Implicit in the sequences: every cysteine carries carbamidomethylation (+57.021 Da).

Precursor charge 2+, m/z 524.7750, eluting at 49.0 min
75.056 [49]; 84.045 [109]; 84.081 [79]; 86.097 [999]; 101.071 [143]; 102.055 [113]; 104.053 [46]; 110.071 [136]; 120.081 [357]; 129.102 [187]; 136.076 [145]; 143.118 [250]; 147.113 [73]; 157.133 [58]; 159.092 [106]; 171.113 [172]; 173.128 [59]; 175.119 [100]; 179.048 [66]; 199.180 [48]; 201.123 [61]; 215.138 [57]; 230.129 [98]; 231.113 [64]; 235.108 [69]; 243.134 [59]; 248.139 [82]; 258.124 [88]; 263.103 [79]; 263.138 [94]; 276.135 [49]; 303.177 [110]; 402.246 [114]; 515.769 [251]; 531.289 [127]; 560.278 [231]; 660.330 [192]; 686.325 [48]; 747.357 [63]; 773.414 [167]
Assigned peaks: 86.097: L/I immonium, 120.081: F immonium, 515.769: precursor-H2O^2, 143.118: internal VA-CO, 660.330: y6, 171.113: internal VA, 773.414: y7, 101.071: a1, 531.289: y5, 402.246: y4, 102.055: E immonium, 303.177: y3, 84.045: E-H2O immonium, 175.119: y1, 258.124: b2-H2O, 248.139: a2, 243.134: internal IE, 215.138: internal IE-CO, 276.135: b2
Proposed peptide: QFIEEVAGR
Confidence: 99%
Modified residues: none
Molecular formula: C46H73N13O15
Precursor mass error: +0.5 ppm
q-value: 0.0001
Species: Giardia intestinalis
Measured neutral mass: 1047.535 Da

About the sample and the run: The sample is from Giardia lamblia ATCC 50803. Sample conditions: material: trophozoite cells; medium: TYI-S-33; strain: WB-C6; genotype: parental, metronidazole sensitive. Protease for the digest: trypsin. Which instrument and fragmentation? Q Exactive Plus and HCD.